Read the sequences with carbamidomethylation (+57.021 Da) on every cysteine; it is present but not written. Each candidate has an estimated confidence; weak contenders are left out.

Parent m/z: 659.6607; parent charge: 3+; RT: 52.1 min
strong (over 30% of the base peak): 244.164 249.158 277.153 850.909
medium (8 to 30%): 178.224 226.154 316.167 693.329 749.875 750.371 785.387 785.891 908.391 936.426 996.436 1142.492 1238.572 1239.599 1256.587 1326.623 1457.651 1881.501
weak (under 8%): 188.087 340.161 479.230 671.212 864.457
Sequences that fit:
  YLMALFSSKVDEYADPK: 0.90
Molecular formula: C91H137N19O28S; Precursor error: +0.1 ppm; Intensity explained: 74%; Bond coverage: 7 of 16; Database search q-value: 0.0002; Protein: 35 kDa protein (MSMEG_2695, A0QVU2)
Ions assigned: 244.164 = y2, 936.426 = y8, 1238.572 = y11, 693.329 = y12++, 749.875 = y13++, 785.387 = y14++, 850.909 = y15++, 277.153 = b2, 479.230 = b4, 226.154 = y2-H2O, 249.158 = a2, 316.167 = int(LMA), 750.371 = y13++ iso1, 785.891 = y14++ iso1

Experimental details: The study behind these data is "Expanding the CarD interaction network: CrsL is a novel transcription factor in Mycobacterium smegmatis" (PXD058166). The analysed material came from Mycolicibacterium smegmatis. Experimental condition: material: cells; genotype: wild type (untagged); time: stationary phase (24 h); medium: Middlebrook 7H9 with 0.2% glycerol and 0.05% Tween 80; extract: anti-FLAG immunoprecipitation eluate. The peptides result from digestion with trypsin. MS instrument: Orbitrap Fusion Lumos | fragmentation: HCD.